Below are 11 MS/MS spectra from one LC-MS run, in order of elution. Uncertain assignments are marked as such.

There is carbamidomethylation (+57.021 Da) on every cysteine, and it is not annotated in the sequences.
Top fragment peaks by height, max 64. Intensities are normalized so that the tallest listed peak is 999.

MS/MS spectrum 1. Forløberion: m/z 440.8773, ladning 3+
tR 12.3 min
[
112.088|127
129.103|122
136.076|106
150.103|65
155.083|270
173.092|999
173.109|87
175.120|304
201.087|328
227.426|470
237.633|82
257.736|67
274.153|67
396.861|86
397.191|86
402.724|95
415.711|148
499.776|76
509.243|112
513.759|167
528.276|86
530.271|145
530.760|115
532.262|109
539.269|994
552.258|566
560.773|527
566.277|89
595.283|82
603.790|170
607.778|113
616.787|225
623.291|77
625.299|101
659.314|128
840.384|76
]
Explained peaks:
y1 +R	175.120
y4++ +ESR	274.153
y8++	532.262
y9++ +G	560.773
y10++ +E	625.299
b2 +AE	201.087
y4-NH3	530.271
y5-NH3	659.314
y6-NH3++	415.711
y9-NH3++	552.258
y10-NH3++	616.787
a2	173.092
imm(R-NH3)	112.088
Hits:
  AEGSEK[+43.0058]EESRR (moderate)

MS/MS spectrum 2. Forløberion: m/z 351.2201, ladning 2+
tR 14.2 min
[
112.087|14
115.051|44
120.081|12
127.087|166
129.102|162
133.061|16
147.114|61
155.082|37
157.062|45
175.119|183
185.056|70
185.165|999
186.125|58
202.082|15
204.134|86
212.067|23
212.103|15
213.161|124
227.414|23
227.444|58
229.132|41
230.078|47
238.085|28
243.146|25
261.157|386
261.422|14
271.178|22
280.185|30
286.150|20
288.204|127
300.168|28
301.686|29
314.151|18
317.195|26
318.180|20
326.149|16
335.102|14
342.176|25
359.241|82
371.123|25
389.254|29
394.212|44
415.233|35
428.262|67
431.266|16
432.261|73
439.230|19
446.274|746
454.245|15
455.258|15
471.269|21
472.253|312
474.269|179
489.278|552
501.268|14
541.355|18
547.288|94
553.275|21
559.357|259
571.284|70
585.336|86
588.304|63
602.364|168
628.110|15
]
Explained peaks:
y1 +K	147.114
y2 +G	204.134
y3 +G	261.157
y4 +K[+43.0058]	432.261
y5 +G	489.278
y6 +I	602.364
y6++	301.686
b2 +VI	213.161
y1-H2O	129.102
y2-H2O	186.125
y3-H2O	243.146
y4-NH3	415.233
y5-NH3	472.253
y6-NH3	585.336
a2	185.165
internal GG	115.051
internal GK[+43.0058]	229.132
internal GK[+43.0058]G	286.150
Hits:
  VIGK[+43.0058]GGK (strong)

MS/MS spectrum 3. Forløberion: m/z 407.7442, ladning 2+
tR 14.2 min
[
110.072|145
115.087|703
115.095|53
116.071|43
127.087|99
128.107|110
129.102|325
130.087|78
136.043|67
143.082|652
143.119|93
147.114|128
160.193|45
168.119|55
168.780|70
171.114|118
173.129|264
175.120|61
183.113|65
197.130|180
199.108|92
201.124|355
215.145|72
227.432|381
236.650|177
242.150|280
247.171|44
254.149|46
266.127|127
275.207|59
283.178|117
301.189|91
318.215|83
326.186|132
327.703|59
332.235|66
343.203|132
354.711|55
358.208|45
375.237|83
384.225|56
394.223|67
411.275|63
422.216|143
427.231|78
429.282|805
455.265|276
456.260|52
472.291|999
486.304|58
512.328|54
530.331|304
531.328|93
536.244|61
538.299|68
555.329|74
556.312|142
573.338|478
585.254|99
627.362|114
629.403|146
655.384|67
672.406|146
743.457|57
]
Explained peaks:
y1 +K	147.114
y2 +K[+43.0058]	318.215
y3 +G	375.237
y4 +P	472.291
y4++	236.650
y5 +T	573.338
y6 +V	672.406
b2 +AA	143.082
b3 +V	242.150
b4 +T	343.203
y1-H2O	129.102
y1-NH3	130.087
y2-NH3	301.189
y3-NH3	358.208
y4-NH3	455.265
y5-H2O	555.329
y5-NH3	556.312
y6-NH3	655.384
y6-H2O++	327.703
a2	115.087
internal AV-CO	143.119
internal AV	171.114
internal VT-CO	173.129
internal VT-H2O	183.113
internal TP	199.108
internal VT	201.124
internal PGK[+43.0058]	326.186
internal TPGK[+43.0058]	427.231
Hits:
  AAVTPGK[+43.0058]K (strong)

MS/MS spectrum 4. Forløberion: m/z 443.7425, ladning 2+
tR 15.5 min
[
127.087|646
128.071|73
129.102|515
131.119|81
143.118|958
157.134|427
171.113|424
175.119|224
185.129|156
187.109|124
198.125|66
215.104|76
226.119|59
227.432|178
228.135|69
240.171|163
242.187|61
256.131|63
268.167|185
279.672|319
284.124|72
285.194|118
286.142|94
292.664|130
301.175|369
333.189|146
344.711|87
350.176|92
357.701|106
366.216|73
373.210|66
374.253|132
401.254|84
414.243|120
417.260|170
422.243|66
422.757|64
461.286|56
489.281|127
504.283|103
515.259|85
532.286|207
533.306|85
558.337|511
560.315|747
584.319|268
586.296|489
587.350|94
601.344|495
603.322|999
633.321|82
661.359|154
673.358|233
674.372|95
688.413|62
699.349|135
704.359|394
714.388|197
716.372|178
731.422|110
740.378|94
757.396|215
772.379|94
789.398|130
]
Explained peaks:
y1 +R	175.119
y3 +TG	333.189
y5 +PK[+43.0058]	601.344
y5++	301.175
y6 +D	716.372
b2 +AV	171.113
b3 +D	286.142
y5-NH3	584.319
y5-NH3++	292.664
y6-NH3	699.349
y6-NH3++	350.176
a2	143.118
Hits:
  AVDPK[+43.0058]TGR (strong)

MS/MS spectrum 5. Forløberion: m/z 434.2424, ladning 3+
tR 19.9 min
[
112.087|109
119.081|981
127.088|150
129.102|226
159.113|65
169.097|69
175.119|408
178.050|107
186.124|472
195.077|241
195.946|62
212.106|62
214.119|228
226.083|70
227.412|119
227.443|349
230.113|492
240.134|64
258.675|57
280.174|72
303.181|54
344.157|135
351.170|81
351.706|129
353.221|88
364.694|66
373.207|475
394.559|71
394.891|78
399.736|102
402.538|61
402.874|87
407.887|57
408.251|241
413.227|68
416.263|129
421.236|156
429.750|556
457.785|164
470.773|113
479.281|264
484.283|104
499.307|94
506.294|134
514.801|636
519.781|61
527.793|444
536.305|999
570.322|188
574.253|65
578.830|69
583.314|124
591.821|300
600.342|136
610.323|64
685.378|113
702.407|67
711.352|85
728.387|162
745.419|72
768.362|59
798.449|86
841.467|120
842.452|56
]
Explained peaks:
y1 +R	175.119
y4++ +K[+43.0058]GR	280.174
y6 +GE	745.419
y6++	373.207
y7++ +L	429.750
y8++ +V	479.281
y9++ +N	536.305
y10++ +Q	600.342
b2 +TQ	230.113
b3 +N	344.157
y6-NH3	728.387
y6-NH3++	364.694
y7-NH3	841.467
y7-NH3++	421.236
y8-NH3++	470.773
y9-NH3++	527.793
y10-NH3++	591.821
b2-H2O	212.106
internal NV-CO	186.124
internal NV	214.119
imm(R-NH3)	112.087
Hits:
  TQNVLGEK[+43.0058]GRR (strong)

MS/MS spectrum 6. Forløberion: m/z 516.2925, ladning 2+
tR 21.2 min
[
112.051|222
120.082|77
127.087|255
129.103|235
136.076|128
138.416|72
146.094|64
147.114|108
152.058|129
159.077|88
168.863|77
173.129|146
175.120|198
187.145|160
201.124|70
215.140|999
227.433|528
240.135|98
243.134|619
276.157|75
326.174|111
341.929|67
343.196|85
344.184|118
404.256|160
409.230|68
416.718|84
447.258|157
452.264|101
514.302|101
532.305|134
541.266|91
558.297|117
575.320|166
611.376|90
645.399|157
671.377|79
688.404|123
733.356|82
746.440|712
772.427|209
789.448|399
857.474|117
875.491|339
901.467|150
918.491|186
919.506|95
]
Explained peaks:
y1 +K	147.114
y2 +E	276.157
y3 +K[+43.0058]	447.258
y4 +Q	575.320
y5 +L	688.404
y6 +T	789.448
y7 +E	918.491
b2 +IE	243.134
b3 +T	344.184
y1-H2O	129.103
y4-NH3	558.297
y5-NH3	671.377
y6-NH3	772.427
y7-NH3	901.467
b3-H2O	326.174
a2	215.140
internal TLQK[+43.0058]	514.302
Hits:
  IETLQK[+43.0058]EK (strong)

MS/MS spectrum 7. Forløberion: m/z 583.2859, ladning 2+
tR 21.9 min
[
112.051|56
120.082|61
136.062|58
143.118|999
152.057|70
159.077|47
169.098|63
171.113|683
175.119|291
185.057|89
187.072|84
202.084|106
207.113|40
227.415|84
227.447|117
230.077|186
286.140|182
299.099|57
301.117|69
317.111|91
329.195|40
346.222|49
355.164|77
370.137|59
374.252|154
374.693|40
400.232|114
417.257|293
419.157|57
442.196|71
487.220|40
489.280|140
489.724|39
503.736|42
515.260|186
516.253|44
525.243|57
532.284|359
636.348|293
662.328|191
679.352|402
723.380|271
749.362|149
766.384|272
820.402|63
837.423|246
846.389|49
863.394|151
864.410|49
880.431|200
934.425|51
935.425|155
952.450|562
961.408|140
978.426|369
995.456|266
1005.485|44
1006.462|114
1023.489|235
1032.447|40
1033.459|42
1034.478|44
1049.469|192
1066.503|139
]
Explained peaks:
y1 +R	175.119
y2 +K[+43.0058]	346.222
y3 +A	417.257
y4 +D	532.284
y5 +F	679.352
y6 +S	766.384
y7 +N	880.431
y8 +D	995.456
b2 +VA	171.113
b3 +D	286.140
b5 +NS	487.220
y2-NH3	329.195
y3-NH3	400.232
y4-NH3	515.260
y5-NH3	662.328
y6-NH3	749.362
y6-H2O++	374.693
y7-NH3	863.394
y8-NH3	978.426
y9-NH3	1049.469
a2	143.118
internal AD-CO	159.077
internal AD	187.072
internal NS	202.084
internal DN	230.077
internal DNS-H2O	299.099
internal DNS	317.111
imm(F)	120.082
Hits:
  VADNSFDAK[+43.0058]R (strong)

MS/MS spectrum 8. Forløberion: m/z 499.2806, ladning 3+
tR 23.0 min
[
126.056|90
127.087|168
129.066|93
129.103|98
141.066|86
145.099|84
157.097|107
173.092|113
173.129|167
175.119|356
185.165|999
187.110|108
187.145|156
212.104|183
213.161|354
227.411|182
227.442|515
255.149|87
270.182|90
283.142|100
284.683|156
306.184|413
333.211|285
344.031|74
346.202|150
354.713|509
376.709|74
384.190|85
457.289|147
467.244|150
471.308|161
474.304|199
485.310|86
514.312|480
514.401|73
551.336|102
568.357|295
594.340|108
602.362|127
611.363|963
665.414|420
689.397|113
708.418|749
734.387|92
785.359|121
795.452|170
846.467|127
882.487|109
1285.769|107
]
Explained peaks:
y1 +R	175.119
y4 +PK[+43.0058]A	514.312
y5 +P	611.363
y5++	306.184
y6 +P	708.418
y6++	354.713
y7 +S	795.452
y8 +S	882.487
b2 +LV	213.161
b3 +G	270.182
y5-NH3	594.340
y6-NH3++	346.202
a2	185.165
internal GA	129.066
internal VG-CO	129.103
internal AT-CO	145.099
internal VG	157.097
internal AT	173.092
Hits:
  LVGATATSSPPPK[+43.0058]AR (strong)

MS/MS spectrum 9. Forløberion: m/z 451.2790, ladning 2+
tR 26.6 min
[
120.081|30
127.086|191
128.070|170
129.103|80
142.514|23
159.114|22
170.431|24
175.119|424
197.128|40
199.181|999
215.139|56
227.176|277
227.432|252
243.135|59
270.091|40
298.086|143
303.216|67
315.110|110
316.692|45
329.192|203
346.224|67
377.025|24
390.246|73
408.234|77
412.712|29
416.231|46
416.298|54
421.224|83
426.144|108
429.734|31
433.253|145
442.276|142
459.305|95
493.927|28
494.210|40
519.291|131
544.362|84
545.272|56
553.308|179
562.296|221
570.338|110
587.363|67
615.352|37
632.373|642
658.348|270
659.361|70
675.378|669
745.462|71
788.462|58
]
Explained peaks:
y1 +R	175.119
y2 +K[+43.0058]	346.224
y3 +S	433.253
y4 +E	562.296
y5 +L	675.378
y6 +I	788.462
b2 +LI	227.176
y2-NH3	329.192
y3-NH3	416.231
y4-NH3	545.272
y5-NH3	658.348
a2	199.181
parent-H2O++	442.276
internal LE-CO	215.139
internal LE	243.135
Hits:
  LILESK[+43.0058]R (strong)

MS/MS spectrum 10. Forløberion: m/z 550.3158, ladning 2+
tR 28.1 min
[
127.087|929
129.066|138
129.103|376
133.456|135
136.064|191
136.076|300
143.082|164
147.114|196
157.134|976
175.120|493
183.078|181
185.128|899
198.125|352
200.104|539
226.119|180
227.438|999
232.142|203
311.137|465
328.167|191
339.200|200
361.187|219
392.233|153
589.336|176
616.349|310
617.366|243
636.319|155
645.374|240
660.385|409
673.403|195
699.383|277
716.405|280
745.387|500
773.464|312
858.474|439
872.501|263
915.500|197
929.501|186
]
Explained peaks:
y1 +R	175.120
y2 +G	232.142
y3 +E	361.187
y5 +LK[+43.0058]	645.374
y6 +A	716.405
y8 +AQ	915.500
b2 +AL	185.128
y6-NH3	699.383
a2	157.134
Hits:
  ALAQALK[+43.0058]EGR (strong)

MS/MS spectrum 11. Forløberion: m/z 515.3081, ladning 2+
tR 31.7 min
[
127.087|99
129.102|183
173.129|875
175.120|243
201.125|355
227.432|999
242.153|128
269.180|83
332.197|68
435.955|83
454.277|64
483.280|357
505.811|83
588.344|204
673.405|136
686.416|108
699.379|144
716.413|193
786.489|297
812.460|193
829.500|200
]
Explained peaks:
y1 +R	175.120
y4 +EIK[+43.0058]	588.344
y5 +Q	716.413
y6 +L	829.500
b2 +TV	201.125
y5-NH3	699.379
y6-NH3	812.460
a2	173.129
internal LQ	242.153
Hits:
  TVLQEIK[+43.0058]R (strong)

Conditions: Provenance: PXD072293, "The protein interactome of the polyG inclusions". Species: Homo sapiens. Sample conditions: strain: HEK293T; material: cells; genotype: nuclear polyG-EGFP overexpression; treatment: transfection with polyG-EGFP plasmid; time: 48 hours post transfection; extract: purified sarcosyl-insoluble inclusion fraction. Enzyme used for proteolysis: trypsin. The mass spectrometer used was timsTOF Pro, with HCD as the fragmentation method.